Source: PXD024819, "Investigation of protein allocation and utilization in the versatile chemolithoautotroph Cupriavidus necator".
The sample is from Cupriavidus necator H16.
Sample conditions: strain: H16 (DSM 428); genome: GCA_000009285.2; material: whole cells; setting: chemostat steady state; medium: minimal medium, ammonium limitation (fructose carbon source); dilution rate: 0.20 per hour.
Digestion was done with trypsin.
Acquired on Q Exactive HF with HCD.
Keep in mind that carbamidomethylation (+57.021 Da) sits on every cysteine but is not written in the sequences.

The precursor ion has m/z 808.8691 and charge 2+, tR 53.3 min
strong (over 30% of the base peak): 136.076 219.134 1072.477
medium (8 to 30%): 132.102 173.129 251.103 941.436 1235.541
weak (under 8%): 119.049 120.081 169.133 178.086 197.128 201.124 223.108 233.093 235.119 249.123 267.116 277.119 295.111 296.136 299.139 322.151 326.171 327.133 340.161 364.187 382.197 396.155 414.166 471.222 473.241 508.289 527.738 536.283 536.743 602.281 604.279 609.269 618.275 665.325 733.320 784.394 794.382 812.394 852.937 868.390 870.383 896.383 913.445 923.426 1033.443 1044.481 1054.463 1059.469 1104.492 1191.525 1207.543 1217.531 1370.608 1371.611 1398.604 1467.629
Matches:
1. TTHPVEFEMYYSL: 99%
Modified residues: none
Calculated monoisotopic mass: 1615.7228 Da
Mass error: +0.5 ppm
Backbone bonds with an ion: 9 of 12
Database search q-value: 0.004
Organism: Cupriavidus necator
Specificity: one end was not made by the enzyme
Order not shown by the fragments: T1-H3, P4-V5
Explained peaks: imm. Y at 136.076 | y2 at 219.134 | b9 at 1072.477 | b10 at 1235.541 | b8 at 941.436 | internal YS at 251.103 | y1 at 132.102 | b3 at 340.161 | internal YS-CO at 223.108 | b6 at 665.325 | internal YY-CO at 299.139 | b11 at 1398.604 | a10 at 1207.543 | b7 at 812.394 | y3 at 382.197 | imm. F at 120.081 | y2-H2O at 201.124 | b5 at 536.283 | internal PVEFEM at 733.320 | a9 at 1044.481 | internal YY at 327.133 | y3-H2O at 364.187 | internal PVEFE at 602.281 | b10-H2O at 1217.531 | internal EF at 277.119 | b9++ at 536.743 | internal MY-CO at 267.116 | b3-H2O at 322.151 | internal MY at 295.111 | b8++ at 471.222 | internal PVE at 326.171 | b9-H2O at 1054.463 | internal YYS at 414.166 | b8-H2O at 923.426 | a11 M+1 at 1371.611 | a11 at 1370.608 | internal YS-H2O at 233.093 | internal YYS-H2O at 396.155 | b12-H2O at 1467.629 | a8 at 913.445 | internal PV-CO at 169.133 | b9-H2O++ at 527.738 | internal PVEF at 473.241 | internal EF-CO at 249.123 | internal PV at 197.128 | b10-H2O++ at 609.269 | b7-H2O at 794.382 | internal HP at 235.119 | a5 at 508.289 | b10++ at 618.275 | a7 at 784.394